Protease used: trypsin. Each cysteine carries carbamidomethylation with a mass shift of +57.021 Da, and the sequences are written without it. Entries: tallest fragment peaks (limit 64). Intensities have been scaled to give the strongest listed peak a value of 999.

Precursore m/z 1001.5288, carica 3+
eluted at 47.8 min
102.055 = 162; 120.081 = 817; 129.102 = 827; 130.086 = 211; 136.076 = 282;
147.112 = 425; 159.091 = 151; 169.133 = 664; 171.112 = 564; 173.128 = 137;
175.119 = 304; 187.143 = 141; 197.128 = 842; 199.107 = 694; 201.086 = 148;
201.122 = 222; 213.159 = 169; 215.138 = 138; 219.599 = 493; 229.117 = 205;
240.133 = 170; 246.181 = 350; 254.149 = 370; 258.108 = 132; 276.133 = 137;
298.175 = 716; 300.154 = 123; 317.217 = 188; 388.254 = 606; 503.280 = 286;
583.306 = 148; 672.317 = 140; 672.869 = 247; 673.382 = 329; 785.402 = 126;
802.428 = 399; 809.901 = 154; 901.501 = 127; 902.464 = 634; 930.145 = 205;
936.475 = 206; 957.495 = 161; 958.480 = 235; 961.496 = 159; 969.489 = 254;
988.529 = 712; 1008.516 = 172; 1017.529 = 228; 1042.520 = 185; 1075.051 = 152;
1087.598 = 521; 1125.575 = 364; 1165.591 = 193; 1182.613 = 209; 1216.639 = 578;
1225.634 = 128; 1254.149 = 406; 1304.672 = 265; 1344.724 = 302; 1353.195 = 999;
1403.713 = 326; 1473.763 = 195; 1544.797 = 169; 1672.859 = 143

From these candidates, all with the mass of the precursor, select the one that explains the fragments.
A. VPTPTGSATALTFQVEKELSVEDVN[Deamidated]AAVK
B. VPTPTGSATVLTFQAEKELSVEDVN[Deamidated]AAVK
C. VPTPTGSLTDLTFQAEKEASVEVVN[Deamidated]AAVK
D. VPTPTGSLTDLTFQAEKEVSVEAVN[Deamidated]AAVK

VPTPTGSLTDLTFQAEKEVSVEAVN[Deamidated]AAVK, labeled D. Count the b and y ions that match: 12 for A, 12 for B, 24 for C and 29 for D.

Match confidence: firm
Matched peaks: 1353.20 [y26^2]; 197.13 [b2]; 129.10 [y1-H2O]; 120.08 [imm(F)]; 298.18 [b3]; 988.53 [y10]; 199.11 [internal PT]; 169.13 [a2]; 902.46 [y26^3]; 388.25 [y4]; 1216.64 [y12]; 171.11 [internal AV]; 1087.60 [y11]; 147.11 [y1]; 1254.15 [y24^2]; 802.43 [y8]; 1125.58 [y21^2]; 246.18 [y2]; 673.38 [y7]; 1403.71 [y27^2]; 1344.72 [y13]; 503.28 [y5]; 1304.67 [y25^2]; 969.49 [b10]; 672.87 [y13^2]; 958.48 [b18^2]; 1017.53 [y19^2]; 201.12 [internal SL]; 130.09 [y1-NH3]; 229.12 [internal DL]; 1473.76 [y14]; 1165.59 [b22^2]; 317.22 [y3]; 1042.52 [b20-H2O^2]; 1544.80 [y15]; 102.06 [imm(E)]; 1075.05 [y20^2]; 201.09 [internal AE]; 1672.86 [y16]; 187.14 [internal LT-CO]; 215.14 [internal LT]; 276.13 [internal FQ]; 173.13 [internal SL-CO]; 258.11 [internal N[Deamidated]AA]; 1225.63 [y23^2]; 901.50 [y9]; 785.40 [y8-NH3]; 300.15 [internal TPT]